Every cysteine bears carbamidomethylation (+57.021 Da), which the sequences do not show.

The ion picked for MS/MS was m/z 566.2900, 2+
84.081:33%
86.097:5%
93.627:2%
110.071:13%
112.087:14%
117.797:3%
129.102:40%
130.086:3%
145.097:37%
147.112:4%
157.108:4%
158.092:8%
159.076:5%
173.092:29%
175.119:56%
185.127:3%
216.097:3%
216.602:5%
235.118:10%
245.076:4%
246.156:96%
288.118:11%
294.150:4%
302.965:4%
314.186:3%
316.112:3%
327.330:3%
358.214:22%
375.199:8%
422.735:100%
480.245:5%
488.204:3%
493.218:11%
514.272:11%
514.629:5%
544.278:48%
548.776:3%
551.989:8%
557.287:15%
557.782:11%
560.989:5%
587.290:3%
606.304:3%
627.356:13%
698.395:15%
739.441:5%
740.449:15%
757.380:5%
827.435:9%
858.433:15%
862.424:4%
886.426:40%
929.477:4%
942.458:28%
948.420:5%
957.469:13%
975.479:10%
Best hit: TADEALREAR
ID confidence: confident, 99%
Modifications: none; Molecular formula: C45H78N16O18; Explained intensity: 69%; Bonds covered: 7 of 9; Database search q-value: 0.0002; Source protein: Cell wall synthesis protein Wag31 (FRAAL2205, Q0RNN2); Measured neutral mass: 1130.565 Da
Marked peaks:
- 175.119: y1
- 246.156: y2
- 375.199: y3
- 358.214: y6²⁺
- 422.735: y7²⁺
- 480.245: y8²⁺
- 173.092: b2
- 288.118: b3
- 488.204: b5
- 757.380: b7
- 886.426: b8
- 957.469: b9
- 157.108: y1-H2O
- 158.092: y1-NH3
- 514.272: y4-NH3
- 627.356: y5-NH3
- 314.186: y5-NH3²⁺
- 698.395: y6-NH3
- 827.435: y7-NH3
- 942.458: y8-NH3
- 145.097: a2
- 858.433: a8
- 557.287: prec-H2O²⁺
- 557.782: prec-NH3²⁺
- 185.127: AL internal
- 245.076: DE internal
- 316.112: ADE internal
- 86.097: immonium L/I
- 112.087: immonium R-NH3

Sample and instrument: This one is from Frankia alni ACN14a. The sample: strain: ACN14a. Peptides were generated by digestion with trypsin. What were the spectra measured on? Q Exactive.